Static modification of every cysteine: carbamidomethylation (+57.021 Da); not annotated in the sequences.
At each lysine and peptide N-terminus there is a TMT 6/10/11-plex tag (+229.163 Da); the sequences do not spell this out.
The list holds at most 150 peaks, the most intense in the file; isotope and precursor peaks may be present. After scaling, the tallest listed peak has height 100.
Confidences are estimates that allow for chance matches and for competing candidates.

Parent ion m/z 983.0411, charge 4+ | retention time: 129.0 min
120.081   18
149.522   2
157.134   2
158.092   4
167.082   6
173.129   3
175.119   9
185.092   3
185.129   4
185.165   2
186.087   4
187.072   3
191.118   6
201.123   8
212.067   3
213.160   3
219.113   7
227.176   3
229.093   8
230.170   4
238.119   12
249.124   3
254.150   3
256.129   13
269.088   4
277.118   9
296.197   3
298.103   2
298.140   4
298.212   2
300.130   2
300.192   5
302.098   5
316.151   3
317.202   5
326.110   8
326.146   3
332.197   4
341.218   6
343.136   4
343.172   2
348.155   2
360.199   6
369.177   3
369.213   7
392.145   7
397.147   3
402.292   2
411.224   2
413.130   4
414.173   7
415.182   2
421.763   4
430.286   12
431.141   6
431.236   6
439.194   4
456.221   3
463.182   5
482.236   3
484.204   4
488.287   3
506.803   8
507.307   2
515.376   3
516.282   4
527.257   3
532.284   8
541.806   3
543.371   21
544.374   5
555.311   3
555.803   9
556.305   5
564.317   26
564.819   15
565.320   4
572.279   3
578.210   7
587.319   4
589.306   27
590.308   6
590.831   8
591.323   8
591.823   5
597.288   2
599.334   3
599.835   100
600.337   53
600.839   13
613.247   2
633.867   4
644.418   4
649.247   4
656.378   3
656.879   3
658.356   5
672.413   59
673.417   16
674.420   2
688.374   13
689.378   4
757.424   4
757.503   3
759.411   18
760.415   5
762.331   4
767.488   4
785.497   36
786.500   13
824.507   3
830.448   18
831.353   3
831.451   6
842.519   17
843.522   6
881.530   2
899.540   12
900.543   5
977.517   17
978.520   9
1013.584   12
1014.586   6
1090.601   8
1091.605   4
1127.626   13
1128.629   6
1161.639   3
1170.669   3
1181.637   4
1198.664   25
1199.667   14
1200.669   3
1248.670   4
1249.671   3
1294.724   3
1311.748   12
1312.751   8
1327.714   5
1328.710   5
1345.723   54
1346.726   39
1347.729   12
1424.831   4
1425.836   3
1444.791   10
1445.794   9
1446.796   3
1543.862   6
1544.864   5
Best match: SLLELGGNNAIIAFEDADLSLVVPSALFAAVGTAGQR, probability 99%
Precursor mass error: +5.2 ppm
Matched intensity: 69%
Backbone bonds with an ion: 27 of 36
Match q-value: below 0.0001
Measured neutral mass: 3928.135 Da
Annotated peaks: [(120.081, "Imm-F"), (157.134, "AI-CO internal"), (158.092, "y1-NH3"), (167.082, "PS-H2O internal"), (173.129, "LS-CO internal"), (175.119, "y1"), (185.092, "PS internal"), (185.129, "AI internal"), (185.165, "LV-CO internal"), (186.087, "NA internal"), (187.072, "DA internal"), (191.118, "AF-CO internal"), (201.123, "LS internal"), (213.160, "LV internal"), (219.113, "AF internal"), (227.176, "LL internal"), (229.093, "NN internal"), (230.170, "cleaved tag"), (238.119, "PSA-H2O internal"), (249.124, "FE-CO internal"), (256.129, "PSA internal"), (277.118, "FE internal"), (296.197, "VVP internal"), (298.140, "DLS-H2O internal"), (298.212, "AII internal"), (300.130, "NNA internal"), (300.192, "SLV internal"), (302.098, "DAD internal"), (316.151, "DLS internal"), (317.202, "b1"), (332.197, "IAF internal"), (343.136, "GGNN internal"), (343.172, "y3-NH3"), (348.155, "AFE internal"), (360.199, "y3"), (369.213, "PSAL internal"), (392.145, "FED internal"), (402.292, "a2"), (415.182, "DADL internal"), (430.286, "b2"), (431.141, "EDAD internal"), (431.236, "y4"), (463.182, "AFED internal"), (515.376, "a3"), (516.282, "PSALF internal"), (532.284, "y5"), (543.371, "b3"), (544.374, "b3 13C"), (572.279, "y6-NH3"), (587.319, "PSALFA internal"), (589.306, "y6"), (590.308, "y6 13C"), (644.418, "a4"), (672.413, "b4"), (673.417, "b4 13C"), (674.420, "b4 13C2"), (688.374, "y7"), (689.378, "y7 13C"), (757.503, "a5"), (759.411, "y8"), (760.415, "y8 13C"), (767.488, "b5-H2O"), (785.497, "b5"), (786.500, "b5 13C"), (824.507, "b6-H2O"), (830.448, "y9"), (831.451, "y9 13C"), (842.519, "b6"), (843.522, "b6 13C"), (881.530, "b7-H2O"), (899.540, "b7"), (900.543, "b7 13C"), (977.517, "y10"), (978.520, "y10 13C"), (1013.584, "b8"), (1014.586, "b8 13C"), (1090.601, "y11"), (1091.605, "y11 13C"), (1127.626, "b9"), (1128.629, "b9 13C"), (1161.639, "y12"), (1170.669, "a10"), (1181.637, "b10-NH3"), (1198.664, "b10"), (1199.667, "b10 13C"), (1200.669, "b10 13C2"), (1248.670, "y13"), (1249.671, "y13 13C"), (1294.724, "b11-NH3"), (1311.748, "b11"), (1312.751, "b11 13C"), (1327.714, "y14-H2O"), (1328.710, "y14-H2O 13C"), (1345.723, "y14"), (1346.726, "y14 13C"), (1347.729, "y14 13C2"), (1424.831, "b12"), (1425.836, "b12 13C"), (1444.791, "y15"), (1445.794, "y15 13C"), (1446.796, "y15 13C2"), (1543.862, "y16"), (1544.864, "y16 13C")]

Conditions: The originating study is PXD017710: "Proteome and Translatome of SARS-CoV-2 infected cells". Species: Homo sapiens. Sample conditions: run type: fraction series; material: cells; fraction: 7. Enzyme used for proteolysis: trypsin. The instrument in this experiment was Q Exactive HF; ions were fragmented by HCD.